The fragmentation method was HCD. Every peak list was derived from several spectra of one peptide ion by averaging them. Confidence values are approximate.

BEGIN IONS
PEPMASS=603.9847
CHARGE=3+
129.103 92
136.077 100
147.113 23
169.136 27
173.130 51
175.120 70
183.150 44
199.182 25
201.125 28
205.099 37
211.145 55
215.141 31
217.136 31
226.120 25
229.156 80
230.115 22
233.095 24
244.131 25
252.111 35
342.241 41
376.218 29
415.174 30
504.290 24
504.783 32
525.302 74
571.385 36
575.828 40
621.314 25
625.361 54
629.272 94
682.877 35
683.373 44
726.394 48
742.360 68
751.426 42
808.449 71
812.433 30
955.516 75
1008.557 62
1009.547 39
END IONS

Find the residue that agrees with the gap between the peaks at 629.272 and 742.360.
Measured gap 113.088 versus residue mass 113.084: a match to leucine or isoleucine (L/I).

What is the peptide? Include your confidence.
1. [Carbamyl]-AHYVDIIFGPQTLHR 99%

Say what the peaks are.
136.077 is imm Y, 629.272 is b5, 955.516 is y8, 808.449 is y7, 175.120 is y1, 742.360 is b6, 751.426 is y6, 252.111 is b2, 415.174 is b3, 376.218 is y6^2

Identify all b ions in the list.
b2, b3, b5 and b6.